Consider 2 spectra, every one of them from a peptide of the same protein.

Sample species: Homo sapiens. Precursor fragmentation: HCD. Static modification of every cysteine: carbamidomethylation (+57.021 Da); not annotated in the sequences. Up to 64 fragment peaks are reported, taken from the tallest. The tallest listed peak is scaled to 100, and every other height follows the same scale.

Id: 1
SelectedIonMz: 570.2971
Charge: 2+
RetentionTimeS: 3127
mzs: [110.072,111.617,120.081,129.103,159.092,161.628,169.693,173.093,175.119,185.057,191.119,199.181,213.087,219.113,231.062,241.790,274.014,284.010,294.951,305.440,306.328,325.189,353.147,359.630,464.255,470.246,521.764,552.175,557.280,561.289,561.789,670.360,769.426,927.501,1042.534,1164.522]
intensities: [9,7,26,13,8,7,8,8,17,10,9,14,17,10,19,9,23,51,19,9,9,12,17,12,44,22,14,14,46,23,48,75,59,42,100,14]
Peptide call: PN(deam)GTVLSHASR
Conf.: 99%
Fragment matches: {"H immonium": 110.072, "y(1)": 175.119, "b(2)": 213.087, "b(4)-H2O": 353.147, "y(9)(2+)": 464.255, "y(4)": 470.246, "y(10)(2+)": 521.764, "y(5)": 557.280, "prec-H2O(2+)": 561.289, "prec-NH3(2+)": 561.789, "y(6)": 670.360, "y(7)": 769.426, "y(9)": 927.501, "y(10)": 1042.534}

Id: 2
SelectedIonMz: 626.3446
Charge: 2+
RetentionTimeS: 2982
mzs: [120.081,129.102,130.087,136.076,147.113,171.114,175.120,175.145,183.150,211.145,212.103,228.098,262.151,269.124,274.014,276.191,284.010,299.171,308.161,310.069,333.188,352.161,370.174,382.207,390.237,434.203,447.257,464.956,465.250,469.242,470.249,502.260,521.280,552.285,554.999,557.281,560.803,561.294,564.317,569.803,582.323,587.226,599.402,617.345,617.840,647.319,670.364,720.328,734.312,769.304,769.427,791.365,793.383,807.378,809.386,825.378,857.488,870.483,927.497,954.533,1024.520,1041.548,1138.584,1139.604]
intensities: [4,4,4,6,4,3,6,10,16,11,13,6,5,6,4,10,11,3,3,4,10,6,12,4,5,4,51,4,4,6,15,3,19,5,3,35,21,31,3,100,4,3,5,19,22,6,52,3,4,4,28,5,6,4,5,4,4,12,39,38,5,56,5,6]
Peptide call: LPNGTVLSHASR
Conf.: 99%
Fragment matches: {"y(1)": 175.120, "a(2)": 183.150, "b(2)": 211.145, "int(PN)": 212.103, "y(2)": 262.151, "int(PNG)": 269.124, "b(3)-NH3": 308.161, "y(3)": 333.188, "int(PNGT)": 370.174, "b(4)": 382.207, "b(5)-H2O": 465.250, "int(PNGTV)": 469.242, "y(4)": 470.249, "y(10)(2+)": 521.280, "y(5)": 557.281, "y(11)-H2O(2+)": 560.803, "y(11)-NH3(2+)": 561.294, "b(6)-H2O": 564.317, "y(11)(2+)": 569.803, "b(6)": 582.323, "prec-H2O(2+)": 617.345, "prec-NH3(2+)": 617.840, "y(6)": 670.364, "y(7)": 769.427, "y(8)": 870.483, "y(9)": 927.497, "y(10)-NH3": 1024.520, "y(10)": 1041.548, "y(11)": 1138.584}

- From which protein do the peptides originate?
  Leucine-rich repeat-containing protein 4 (LRRC4, Q9HBW1).

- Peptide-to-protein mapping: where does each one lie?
  LPNGTVLSHASR (386-397), PNGTVLSHASR (387-397).

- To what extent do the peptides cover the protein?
  12 of the 653 residues, or 2%.